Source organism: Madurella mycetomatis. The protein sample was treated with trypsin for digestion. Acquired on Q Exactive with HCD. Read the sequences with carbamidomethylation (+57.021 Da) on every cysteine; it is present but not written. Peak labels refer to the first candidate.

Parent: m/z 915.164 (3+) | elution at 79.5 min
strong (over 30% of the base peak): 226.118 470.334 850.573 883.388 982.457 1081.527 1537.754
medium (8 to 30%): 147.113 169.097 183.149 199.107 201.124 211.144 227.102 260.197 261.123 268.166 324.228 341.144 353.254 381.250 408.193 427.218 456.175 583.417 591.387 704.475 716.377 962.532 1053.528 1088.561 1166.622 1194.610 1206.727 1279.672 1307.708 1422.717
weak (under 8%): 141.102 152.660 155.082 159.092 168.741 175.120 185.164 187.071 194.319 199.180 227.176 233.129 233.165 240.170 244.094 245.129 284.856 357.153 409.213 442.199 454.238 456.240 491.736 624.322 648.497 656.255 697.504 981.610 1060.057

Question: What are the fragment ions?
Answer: 147.11 = y(1); 260.20 = y(2); 470.33 = y(4); 583.42 = y(5); 850.57 = y(8); 981.61 = y(9); 1206.73 = y(11); 454.24 = b(4); 883.39 = b(9); 442.20 = b(9)++; 982.46 = b(10); 491.74 = b(10)++; 1081.53 = b(11); 1194.61 = b(12); 1307.71 = b(13); 1422.72 = b(14); 1537.75 = b(15); 1053.53 = a(11); 1166.62 = a(12); 141.10 = int AP-CO; 155.08 = int PG; 169.10 = int AP; 183.15 = int IP-CO; 187.07 = int EG; 199.11 = int PE-CO; 199.18 = int II-CO; 211.14 = int IP; 226.12 = int PQ; 227.10 = int PE; 227.18 = int II; 244.09 = int EGG; 268.17 = int PGL; 324.23 = int LIP; 341.14 = int DPQ; 381.25 = int PGLI; 456.18 = int DDPQ; 591.39 = int PGLIPL

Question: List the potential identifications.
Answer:
- RAPEEGGADVVIIDDPQMPGLIPLIK: very strong, 99%